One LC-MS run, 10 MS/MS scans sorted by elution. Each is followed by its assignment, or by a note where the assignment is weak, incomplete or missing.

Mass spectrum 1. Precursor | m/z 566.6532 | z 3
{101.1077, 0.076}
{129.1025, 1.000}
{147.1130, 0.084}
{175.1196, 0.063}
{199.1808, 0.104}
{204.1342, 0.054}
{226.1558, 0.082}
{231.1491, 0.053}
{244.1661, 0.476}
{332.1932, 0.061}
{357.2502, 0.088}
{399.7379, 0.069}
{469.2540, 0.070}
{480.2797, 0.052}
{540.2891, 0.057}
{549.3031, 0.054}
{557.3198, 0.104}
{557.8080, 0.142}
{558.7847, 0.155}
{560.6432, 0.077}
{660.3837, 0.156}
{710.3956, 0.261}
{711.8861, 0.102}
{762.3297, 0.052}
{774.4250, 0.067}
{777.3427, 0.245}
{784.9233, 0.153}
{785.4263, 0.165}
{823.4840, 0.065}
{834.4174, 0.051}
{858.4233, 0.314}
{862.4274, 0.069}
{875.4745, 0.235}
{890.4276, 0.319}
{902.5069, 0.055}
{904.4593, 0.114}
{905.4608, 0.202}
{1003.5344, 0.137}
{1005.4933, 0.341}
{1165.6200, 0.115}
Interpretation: KFGAKPNMIGLAHGAGK picked at isotope +1 [99%]
Intensity explained: 38%
Annotation: {"129.1025": "y1-H2O", "710.3956": "y8", "785.4263": "y16^2+i", "784.9233": "y16^2", "1165.6200": "y12", "711.8861": "b14^2", "147.1130": "y1", "560.6432": "precursor-NH3^3", "101.1077": "a1", "469.2540": "y5", "823.4840": "y9", "332.1932": "y4", "540.2891": "y6", "204.1342": "y2"}

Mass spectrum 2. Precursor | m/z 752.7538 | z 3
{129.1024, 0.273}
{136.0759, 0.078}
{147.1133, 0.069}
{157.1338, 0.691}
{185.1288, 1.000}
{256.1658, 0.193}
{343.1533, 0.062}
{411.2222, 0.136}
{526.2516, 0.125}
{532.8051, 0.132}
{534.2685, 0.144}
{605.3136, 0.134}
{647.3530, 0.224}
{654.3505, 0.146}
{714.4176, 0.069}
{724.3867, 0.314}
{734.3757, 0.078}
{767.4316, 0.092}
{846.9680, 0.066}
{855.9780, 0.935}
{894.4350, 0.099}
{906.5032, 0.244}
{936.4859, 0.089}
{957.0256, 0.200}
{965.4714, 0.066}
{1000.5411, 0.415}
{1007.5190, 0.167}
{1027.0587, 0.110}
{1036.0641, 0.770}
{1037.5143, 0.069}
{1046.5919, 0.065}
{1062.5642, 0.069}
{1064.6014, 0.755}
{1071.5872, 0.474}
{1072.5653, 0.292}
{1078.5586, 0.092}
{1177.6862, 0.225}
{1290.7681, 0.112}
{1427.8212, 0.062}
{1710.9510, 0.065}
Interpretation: IAASTTPGEHLLPSIIKDYTK picked at isotope +1 [99%]
Intensity explained: 86%
Annotation: {"185.1288": "b2", "855.9780": "y15^2", "1036.0641": "y19^2", "1064.6014": "y9", "157.1338": "a2", "1071.5872": "y20^2", "1000.5411": "y18^2", "129.1024": "y1-H2O", "906.5032": "y16^2", "1177.6862": "y10", "647.3530": "internal PGEHLL", "957.0256": "y17^2", "256.1658": "b3", "654.3505": "y5", "534.2685": "internal PGEHL", "411.2222": "y3", "532.8051": "y9^2", "526.2516": "y4", "1290.7681": "y11", "1027.0587": "y19-H2O^2", "767.4316": "y6", "1078.5586": "b11", "136.0759": "imm Y", "147.1133": "y1", "714.4176": "y12^2", "1062.5642": "y20-H2O^2", "965.4714": "b10", "846.9680": "y15-H2O^2", "1710.9510": "y15", "1046.5919": "y9-H2O", "1427.8212": "y12"}

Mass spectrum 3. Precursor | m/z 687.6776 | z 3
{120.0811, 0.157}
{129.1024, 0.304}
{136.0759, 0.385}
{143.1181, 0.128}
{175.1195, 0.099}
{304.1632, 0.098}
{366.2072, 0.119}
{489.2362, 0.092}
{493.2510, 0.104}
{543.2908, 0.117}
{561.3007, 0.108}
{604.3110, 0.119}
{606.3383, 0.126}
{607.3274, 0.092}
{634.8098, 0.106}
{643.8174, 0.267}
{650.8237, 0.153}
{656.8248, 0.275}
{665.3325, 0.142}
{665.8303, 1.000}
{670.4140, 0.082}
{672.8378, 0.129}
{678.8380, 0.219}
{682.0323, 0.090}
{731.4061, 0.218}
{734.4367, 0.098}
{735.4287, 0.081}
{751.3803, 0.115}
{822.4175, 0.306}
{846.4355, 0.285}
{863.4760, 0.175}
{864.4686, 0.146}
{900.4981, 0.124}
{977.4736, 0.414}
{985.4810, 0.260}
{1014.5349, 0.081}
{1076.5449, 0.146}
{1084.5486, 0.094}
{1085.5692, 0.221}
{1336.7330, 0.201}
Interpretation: GK[Methyl]AGFEFAYVMDGLKEER [60%] or GKAGFE[Methyl]FAYVMDGLKEER [25%]
Annotation under the best match: {"977.4736": "y8", "136.0759": "imm Y", "822.4175": "b8", "846.4355": "y7", "985.4810": "b9", "731.4061": "y6", "120.0811": "imm F", "1076.5449": "y9", "366.2072": "y6^2", "604.3110": "b6", "543.2908": "y4-H2O", "751.3803": "b7", "561.3007": "y4", "175.1195": "y1", "304.1632": "y2", "1084.5486": "b10", "489.2362": "y8^2"}

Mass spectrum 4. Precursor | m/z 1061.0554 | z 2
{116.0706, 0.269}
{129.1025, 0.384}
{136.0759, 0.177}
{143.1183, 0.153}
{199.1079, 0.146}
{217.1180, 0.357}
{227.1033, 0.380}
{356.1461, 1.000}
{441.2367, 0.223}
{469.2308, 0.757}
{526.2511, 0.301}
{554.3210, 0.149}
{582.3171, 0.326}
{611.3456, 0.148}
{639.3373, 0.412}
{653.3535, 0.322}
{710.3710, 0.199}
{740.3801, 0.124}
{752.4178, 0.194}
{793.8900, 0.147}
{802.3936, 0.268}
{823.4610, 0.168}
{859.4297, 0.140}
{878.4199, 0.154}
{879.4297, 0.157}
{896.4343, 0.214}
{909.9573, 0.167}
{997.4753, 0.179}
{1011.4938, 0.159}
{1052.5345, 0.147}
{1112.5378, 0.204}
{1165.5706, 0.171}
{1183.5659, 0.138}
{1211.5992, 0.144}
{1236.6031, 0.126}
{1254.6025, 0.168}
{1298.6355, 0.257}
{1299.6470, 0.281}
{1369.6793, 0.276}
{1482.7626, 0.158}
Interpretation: GIPEEILASVTGNHNGTTITP [55%] or GIPEEILASISGNHNGTTITP [40%]
Annotation under the best match: {"356.1461": "internal PEE", "469.2308": "internal IPEE", "639.3373": "b6", "217.1180": "y2", "582.3171": "internal PEEIL", "653.3535": "internal PEEILA", "526.2511": "b5", "1299.6470": "y13+i", "1369.6793": "y14", "116.0706": "y1", "1298.6355": "y13", "896.4343": "b18^2", "1112.5378": "y11", "752.4178": "b7", "823.4610": "b8", "1011.4938": "y10", "1482.7626": "y15", "143.1183": "a2", "1052.5345": "precursor-NH3^2", "199.1079": "y2-H2O", "1211.5992": "y12"}

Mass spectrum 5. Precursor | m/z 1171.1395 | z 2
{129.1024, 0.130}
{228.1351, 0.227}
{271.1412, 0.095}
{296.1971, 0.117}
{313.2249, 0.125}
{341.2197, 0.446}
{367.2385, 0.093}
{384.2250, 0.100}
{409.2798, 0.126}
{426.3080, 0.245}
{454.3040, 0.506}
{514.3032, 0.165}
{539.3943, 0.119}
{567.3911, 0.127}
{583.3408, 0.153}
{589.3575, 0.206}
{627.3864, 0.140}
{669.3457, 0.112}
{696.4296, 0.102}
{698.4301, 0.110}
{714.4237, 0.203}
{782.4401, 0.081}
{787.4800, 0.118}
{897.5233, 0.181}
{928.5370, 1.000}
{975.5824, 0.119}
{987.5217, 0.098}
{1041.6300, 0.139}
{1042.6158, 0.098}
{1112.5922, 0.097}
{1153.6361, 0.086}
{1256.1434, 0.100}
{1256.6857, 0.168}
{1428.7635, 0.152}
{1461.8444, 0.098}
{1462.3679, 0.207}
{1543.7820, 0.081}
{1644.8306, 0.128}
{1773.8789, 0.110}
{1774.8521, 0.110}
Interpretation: GGILLIETDGDSQIPEISELIK picked at isotope +1 [99%]
Intensity explained: 58%
Annotation: {"928.5370": "y8", "454.3040": "b5", "341.2197": "b4", "426.3080": "a5", "228.1351": "b3", "589.3575": "y5", "1428.7635": "y13", "1041.6300": "y9", "129.1024": "y1-H2O", "1644.8306": "y15", "567.3911": "b6", "313.2249": "a4", "539.3943": "a6", "669.3457": "internal PEISEL", "1773.8789": "y16", "696.4296": "b7", "1543.7820": "y14"}

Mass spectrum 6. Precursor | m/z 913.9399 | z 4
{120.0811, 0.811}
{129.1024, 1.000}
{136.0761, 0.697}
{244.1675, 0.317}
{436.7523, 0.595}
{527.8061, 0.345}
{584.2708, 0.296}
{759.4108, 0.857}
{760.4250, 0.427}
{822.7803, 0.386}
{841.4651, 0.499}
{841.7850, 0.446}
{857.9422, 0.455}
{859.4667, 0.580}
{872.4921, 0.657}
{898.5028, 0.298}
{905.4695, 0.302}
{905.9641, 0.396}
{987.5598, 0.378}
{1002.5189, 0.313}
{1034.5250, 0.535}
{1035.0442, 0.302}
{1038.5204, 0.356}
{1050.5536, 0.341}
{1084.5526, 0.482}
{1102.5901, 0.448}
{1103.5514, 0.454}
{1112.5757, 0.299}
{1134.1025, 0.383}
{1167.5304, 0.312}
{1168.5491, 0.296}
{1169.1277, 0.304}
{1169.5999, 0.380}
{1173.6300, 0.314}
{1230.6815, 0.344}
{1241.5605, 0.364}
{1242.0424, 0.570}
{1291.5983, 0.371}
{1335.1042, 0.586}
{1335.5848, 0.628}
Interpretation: not identified

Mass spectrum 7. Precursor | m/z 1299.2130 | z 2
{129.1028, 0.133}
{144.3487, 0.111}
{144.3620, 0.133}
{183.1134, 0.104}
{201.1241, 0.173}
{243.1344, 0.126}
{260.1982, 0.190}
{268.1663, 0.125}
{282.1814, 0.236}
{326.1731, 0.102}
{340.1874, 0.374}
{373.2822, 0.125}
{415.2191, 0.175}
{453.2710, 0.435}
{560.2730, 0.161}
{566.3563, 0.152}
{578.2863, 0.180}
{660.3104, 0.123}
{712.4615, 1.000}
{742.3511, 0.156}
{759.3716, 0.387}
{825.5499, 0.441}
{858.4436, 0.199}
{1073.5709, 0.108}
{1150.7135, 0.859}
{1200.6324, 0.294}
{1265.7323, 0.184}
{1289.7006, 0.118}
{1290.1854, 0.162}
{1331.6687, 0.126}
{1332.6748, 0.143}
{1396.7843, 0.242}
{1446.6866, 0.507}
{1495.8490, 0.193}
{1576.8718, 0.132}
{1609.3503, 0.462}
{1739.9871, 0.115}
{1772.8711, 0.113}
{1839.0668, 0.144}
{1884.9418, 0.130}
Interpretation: TAIEMNVVDKVMDPIDIPLEIIK picked at isotope +1 [50%] or TAIEMNVVDKVMDPLDIPLEIIK picked at isotope +1 [50%]
Annotation under the best match: {"712.4615": "y6", "1150.7135": "y10", "1446.6866": "b13", "825.5499": "y7", "453.2710": "internal IPLE", "759.3716": "b7", "340.1874": "internal PLE", "1200.6324": "b11", "1396.7843": "y12", "858.4436": "b8", "1495.8490": "y13", "260.1982": "y2", "1265.7323": "y11", "415.2191": "b4", "1290.1854": "precursor-NH3^2", "742.3511": "b7-NH3", "566.3563": "internal PLEII", "1332.6748": "b12+i", "129.1028": "y1-H2O", "1884.9418": "b17", "243.1344": "internal IE", "1331.6687": "b12", "373.2822": "y3", "268.1663": "b3-H2O", "660.3104": "b6", "1289.7006": "precursor-H2O^2", "326.1731": "internal DPI"}

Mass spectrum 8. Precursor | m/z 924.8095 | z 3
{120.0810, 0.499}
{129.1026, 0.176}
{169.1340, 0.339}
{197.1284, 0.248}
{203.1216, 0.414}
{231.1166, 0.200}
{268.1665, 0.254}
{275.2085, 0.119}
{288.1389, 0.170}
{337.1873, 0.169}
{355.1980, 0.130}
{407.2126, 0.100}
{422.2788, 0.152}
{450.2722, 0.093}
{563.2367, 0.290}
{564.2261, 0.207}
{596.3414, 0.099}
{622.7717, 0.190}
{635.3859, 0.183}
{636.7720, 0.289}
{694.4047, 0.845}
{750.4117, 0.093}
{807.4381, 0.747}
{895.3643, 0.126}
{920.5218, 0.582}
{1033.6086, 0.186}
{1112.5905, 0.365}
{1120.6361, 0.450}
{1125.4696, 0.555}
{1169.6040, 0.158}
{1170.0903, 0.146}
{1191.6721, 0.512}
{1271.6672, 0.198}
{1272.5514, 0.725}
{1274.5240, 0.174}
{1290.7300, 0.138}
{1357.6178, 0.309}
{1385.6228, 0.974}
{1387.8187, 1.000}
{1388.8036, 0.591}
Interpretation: MVGFNPDNIDFIPVASLLGDNVFKK and a sodium ion in place of a proton (+21.982 Da), position not fixed by the fragments [90%]
Annotation: {"1387.8187": "y13", "1385.6228": "b12", "694.4047": "y13^2", "807.4381": "y7", "1272.5514": "b11", "920.5218": "y8", "1125.4696": "b10", "1191.6721": "y11", "120.0810": "imm F", "1120.6361": "y10", "203.1216": "a2", "1112.5905": "y20^2", "169.1340": "internal PV-CO", "1357.6178": "a12", "268.1665": "internal PVA", "197.1284": "internal PV", "231.1166": "b2", "1271.6672": "y23^2", "1033.6086": "y9", "635.3859": "y5", "129.1026": "y1-H2O", "288.1389": "b3", "1169.6040": "y21^2", "422.2788": "y3", "1290.7300": "y12", "355.1980": "internal PVAS", "275.2085": "y2", "596.3414": "y11^2", "750.4117": "y6"}

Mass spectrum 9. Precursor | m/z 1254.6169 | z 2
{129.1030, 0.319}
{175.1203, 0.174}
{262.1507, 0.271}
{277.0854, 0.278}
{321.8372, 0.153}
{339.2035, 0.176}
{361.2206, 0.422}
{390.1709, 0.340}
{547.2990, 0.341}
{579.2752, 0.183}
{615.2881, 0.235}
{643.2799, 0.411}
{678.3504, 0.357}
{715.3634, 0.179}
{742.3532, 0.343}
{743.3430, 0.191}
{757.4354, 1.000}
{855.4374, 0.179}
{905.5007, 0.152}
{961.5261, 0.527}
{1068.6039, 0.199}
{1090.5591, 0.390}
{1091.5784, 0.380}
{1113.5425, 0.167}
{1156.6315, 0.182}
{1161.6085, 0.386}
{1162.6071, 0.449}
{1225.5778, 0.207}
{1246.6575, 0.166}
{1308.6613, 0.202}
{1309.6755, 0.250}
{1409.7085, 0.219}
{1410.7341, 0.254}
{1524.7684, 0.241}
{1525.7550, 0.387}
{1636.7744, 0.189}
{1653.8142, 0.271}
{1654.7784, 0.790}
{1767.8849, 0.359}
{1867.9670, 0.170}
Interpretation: M[Oxidation]ELN[Ammonia-loss]GVVIEDTFAEGFPIWVSR [70%]
Annotation: {"757.4354": "y6", "961.5261": "y8", "1162.6071": "y10+i", "361.2206": "y3", "643.2799": "b6", "1090.5591": "y9", "1161.6085": "y10", "678.3504": "b7-CH4SO", "742.3532": "b7", "547.2990": "y4", "390.1709": "b3", "277.0854": "b2", "1653.8142": "y14", "262.1507": "y2", "1309.6755": "y11+i", "1524.7684": "y13", "1409.7085": "y12", "1308.6613": "y11", "1636.7744": "y14-NH3", "579.2752": "b6-CH4SO", "855.4374": "b8", "175.1203": "y1"}

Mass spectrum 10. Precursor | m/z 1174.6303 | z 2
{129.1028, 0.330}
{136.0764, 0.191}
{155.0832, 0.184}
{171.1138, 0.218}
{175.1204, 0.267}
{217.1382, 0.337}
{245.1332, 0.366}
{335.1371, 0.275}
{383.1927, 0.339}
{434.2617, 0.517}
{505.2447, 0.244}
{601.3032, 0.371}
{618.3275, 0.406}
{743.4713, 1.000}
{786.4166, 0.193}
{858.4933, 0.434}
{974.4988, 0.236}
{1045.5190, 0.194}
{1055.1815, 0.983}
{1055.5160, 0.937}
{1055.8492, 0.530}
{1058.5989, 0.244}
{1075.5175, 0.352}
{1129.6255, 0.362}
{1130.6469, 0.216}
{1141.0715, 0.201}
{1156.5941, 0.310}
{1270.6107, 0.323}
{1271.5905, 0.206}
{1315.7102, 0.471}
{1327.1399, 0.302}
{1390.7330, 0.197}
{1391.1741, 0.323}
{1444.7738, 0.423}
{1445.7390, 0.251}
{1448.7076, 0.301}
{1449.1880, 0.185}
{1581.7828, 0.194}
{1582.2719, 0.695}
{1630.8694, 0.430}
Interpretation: AVINGYVSVEGEASIDPVISLSK picked at isotope +1 [90%]
Intensity explained: 40%
Annotation: {"743.4713": "y7", "434.2617": "y4", "1315.7102": "y13", "858.4933": "y8", "1630.8694": "y16", "1444.7738": "y14", "618.3275": "b6", "601.3032": "b6-NH3", "1129.6255": "y11", "129.1028": "y1-H2O", "335.1371": "internal NGY", "1058.5989": "y10", "171.1138": "b2", "786.4166": "b8-H2O", "136.0764": "imm Y"}

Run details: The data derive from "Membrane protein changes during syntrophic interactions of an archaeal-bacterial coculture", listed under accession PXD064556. Organisms in this study: Nitratidesulfovibrio vulgaris str. Hildenborough and Methanococcus maripaludis S2. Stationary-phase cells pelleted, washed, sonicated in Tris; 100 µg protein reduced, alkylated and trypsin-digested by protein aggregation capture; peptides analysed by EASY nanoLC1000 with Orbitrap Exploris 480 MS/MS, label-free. The sample: treatment: monoculture; material: whole cells; medium: CCMA medium, anaerobic, 37 °C; time: stationary phase. Digestion of the proteins employed trypsin. Instrument: Orbitrap Exploris 480; fragmentation: HCD.